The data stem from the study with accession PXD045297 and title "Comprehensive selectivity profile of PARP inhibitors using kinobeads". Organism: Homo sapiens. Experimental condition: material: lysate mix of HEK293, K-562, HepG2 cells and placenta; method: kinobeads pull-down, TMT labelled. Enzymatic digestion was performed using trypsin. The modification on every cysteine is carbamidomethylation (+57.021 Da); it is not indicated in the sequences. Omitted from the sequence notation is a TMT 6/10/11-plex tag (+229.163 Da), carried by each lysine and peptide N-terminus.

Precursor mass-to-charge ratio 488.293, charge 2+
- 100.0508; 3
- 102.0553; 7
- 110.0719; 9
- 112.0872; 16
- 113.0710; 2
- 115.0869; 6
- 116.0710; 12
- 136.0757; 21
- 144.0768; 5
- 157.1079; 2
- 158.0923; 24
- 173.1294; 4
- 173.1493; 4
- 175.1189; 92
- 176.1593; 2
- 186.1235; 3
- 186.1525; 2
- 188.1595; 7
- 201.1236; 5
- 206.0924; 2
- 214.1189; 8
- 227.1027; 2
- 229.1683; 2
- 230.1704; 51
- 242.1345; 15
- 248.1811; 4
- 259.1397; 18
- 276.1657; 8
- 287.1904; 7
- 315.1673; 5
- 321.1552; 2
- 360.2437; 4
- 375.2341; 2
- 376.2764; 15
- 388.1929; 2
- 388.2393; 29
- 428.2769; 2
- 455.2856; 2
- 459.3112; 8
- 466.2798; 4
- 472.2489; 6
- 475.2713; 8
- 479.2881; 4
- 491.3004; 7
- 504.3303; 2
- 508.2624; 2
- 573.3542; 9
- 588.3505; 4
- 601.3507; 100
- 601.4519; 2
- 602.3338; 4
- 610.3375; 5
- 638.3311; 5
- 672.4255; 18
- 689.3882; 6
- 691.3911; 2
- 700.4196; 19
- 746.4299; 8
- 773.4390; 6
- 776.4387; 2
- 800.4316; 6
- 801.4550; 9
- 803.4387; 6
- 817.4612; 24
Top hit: GTVNVTR
Confidence: 80%
Labelled peaks: {"175.1189": "y1", "276.1657": "y2", "375.2341": "y3", "588.3505": "y5", "689.3882": "y6", "287.1904": "b1", "388.2393": "b2", "601.3507": "b4", "700.4196": "b5", "801.4550": "b6", "157.1079": "y1-H2O", "158.0923": "y1-NH3", "259.1397": "y2-NH3", "472.2489": "y4-NH3", "360.2437": "a2", "459.3112": "a3", "573.3542": "a4", "672.4255": "a5", "479.2881": "prec-H2O++", "173.1294": "internal TV-CO", "186.1235": "internal VN-CO", "201.1236": "internal TV", "214.1189": "internal VN", "315.1673": "internal TVN", "112.0872": "immonium R-NH3", "230.1704": "cleaved tag"}